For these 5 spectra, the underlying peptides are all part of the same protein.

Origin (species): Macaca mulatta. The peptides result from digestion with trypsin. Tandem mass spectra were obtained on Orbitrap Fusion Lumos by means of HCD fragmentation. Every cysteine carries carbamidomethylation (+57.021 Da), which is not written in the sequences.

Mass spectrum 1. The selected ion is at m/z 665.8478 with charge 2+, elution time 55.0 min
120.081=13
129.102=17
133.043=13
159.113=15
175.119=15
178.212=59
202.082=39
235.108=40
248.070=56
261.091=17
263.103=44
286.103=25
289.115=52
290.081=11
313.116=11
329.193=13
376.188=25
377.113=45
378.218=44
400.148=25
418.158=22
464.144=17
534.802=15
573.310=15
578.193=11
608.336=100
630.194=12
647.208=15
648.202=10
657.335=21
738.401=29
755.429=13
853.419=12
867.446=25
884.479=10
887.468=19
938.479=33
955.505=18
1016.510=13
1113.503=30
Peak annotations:
175.119  y1 +R
329.193  y3 +GP
755.429  y8
378.218  y8^2+
884.479  y9 +E
955.505  y10 +A
534.802  y11^2+ +L
608.336  y12^2+ +F
263.103  b2 +DF
376.188  b3 +L
738.401  y8-NH3
867.446  y9-NH3
938.479  y10-NH3
235.108  a2
657.335  parent-NH3^2+
120.081  F immonium
Proposed sequence: DFLAEGGGVRGPR
Confidence in the match: 0.99

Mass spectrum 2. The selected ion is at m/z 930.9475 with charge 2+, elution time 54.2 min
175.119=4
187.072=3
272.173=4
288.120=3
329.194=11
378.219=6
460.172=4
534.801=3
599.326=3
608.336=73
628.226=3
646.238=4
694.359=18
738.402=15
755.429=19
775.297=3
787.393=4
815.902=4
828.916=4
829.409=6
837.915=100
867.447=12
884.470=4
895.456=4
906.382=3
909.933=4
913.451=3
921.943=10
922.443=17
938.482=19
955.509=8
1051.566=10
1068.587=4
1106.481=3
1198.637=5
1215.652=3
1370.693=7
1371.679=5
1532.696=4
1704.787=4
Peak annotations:
175.119  y1 +R
272.173  y2 +P
329.194  y3 +G
755.429  y8
884.470  y9 +E
955.509  y10 +A
1068.587  y11 +L
534.801  y11^2+
1215.652  y12 +F
608.336  y12^2+
694.359  y14^2+ +GD
787.393  y16^2+ +GE
837.915  y17^2+ +T
187.072  b2 +AD
288.120  b3 +T
646.238  b7
906.382  b9 +FL
1532.696  b16
738.402  y8-NH3
867.447  y9-NH3
938.482  y10-NH3
1051.566  y11-NH3
1198.637  y12-NH3
599.326  y12-H2O^2+
1370.693  y14-NH3
828.916  y17-H2O^2+
829.409  y17-NH3^2+
628.226  b7-H2O
775.297  b8-H2O
921.943  parent-H2O^2+
922.443  parent-NH3^2+
Proposed sequence: ADTGEGDFLAEGGGVRGPR
Confidence in the match: 0.99

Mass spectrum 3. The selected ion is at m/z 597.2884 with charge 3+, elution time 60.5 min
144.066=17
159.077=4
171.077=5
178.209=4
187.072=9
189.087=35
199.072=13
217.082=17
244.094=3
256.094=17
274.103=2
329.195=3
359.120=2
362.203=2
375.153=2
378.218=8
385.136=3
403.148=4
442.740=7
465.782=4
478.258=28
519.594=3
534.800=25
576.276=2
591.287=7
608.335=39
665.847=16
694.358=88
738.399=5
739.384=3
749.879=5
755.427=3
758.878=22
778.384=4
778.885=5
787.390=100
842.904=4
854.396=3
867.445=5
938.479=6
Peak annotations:
329.195  y3 +GPR
755.427  y8
378.218  y8^2+
442.740  y9^2+ +E
478.258  y10^2+ +A
534.800  y11^2+ +L
608.335  y12^2+ +F
665.847  y13^2+ +D
694.358  y14^2+ +G
758.878  y15^2+ +E
787.390  y16^2+ +G
217.082  b2 +DT
274.103  b3 +G
403.148  b4 +E
738.399  y8-NH3
867.445  y9-NH3
938.479  y10-NH3
749.879  y15-H2O^2+
778.384  y16-H2O^2+
778.885  y16-NH3^2+
199.072  b2-H2O
256.094  b3-H2O
385.136  b4-H2O
189.087  a2
375.153  a4
591.287  parent-H2O^3+
159.077  TG internal
187.072  GE internal
244.094  GEG internal
359.120  GEGD internal
Proposed sequence: DTGEGDFLAEGGGVRGPR
Confidence in the match: 0.99

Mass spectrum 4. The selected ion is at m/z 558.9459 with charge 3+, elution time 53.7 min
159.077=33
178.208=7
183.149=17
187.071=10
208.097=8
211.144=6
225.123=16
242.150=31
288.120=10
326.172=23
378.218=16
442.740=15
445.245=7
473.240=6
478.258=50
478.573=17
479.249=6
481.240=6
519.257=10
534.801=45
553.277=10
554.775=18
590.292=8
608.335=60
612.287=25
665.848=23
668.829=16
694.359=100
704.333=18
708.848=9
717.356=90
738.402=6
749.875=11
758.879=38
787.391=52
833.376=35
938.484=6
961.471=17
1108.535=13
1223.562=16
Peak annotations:
378.218  y8^2+
442.740  y9^2+ +E
478.258  y10^2+ +A
534.801  y11^2+ +L
608.335  y12^2+ +F
665.848  y13^2+ +D
694.359  y14^2+ +G
758.879  y15^2+ +E
787.391  y16^2+ +G
159.077  b2 +TG
288.120  b3 +E
738.402  y8-NH3
938.484  y10-NH3
749.875  y15-H2O^2+
187.071  GE internal
Proposed sequence: TGEGDFLAEGGGVRGPR
Confidence in the match: 0.99

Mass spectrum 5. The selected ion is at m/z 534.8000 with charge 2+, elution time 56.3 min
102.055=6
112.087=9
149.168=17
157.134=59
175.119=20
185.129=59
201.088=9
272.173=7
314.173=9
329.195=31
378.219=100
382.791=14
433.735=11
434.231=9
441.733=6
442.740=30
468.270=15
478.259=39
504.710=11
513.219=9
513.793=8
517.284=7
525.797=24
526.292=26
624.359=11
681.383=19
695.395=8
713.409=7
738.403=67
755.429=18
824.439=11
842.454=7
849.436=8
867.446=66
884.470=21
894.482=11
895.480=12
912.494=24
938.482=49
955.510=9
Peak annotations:
175.119  y1 +R
272.173  y2 +P
329.195  y3 +G
755.429  y8
378.219  y8^2+
884.470  y9 +E
442.740  y9^2+
955.510  y10 +A
478.259  y10^2+
185.129  b2 +LA
314.173  b3 +E
894.482  b10
468.270  y4-NH3
624.359  y6-NH3
681.383  y7-NH3
738.403  y8-NH3
867.446  y9-NH3
433.735  y9-H2O^2+
434.231  y9-NH3^2+
938.482  y10-NH3
157.134  a2
525.797  parent-H2O^2+
526.292  parent-NH3^2+
201.088  AE internal
102.055  E immonium
112.087  R-NH3 immonium
895.480  b10 isotope
Proposed sequence: LAEGGGVRGPR
Confidence in the match: 0.99

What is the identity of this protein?
Fibrinogen alpha chain (FGA, F6UZ60).

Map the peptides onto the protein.
ADTGEGDFLAEGGGVRGPR (47-65), DTGEGDFLAEGGGVRGPR (48-65), TGEGDFLAEGGGVRGPR (49-65), DFLAEGGGVRGPR (53-65), LAEGGGVRGPR (55-65).

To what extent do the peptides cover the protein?
Sequence coverage is 2% (19 of 928 residues).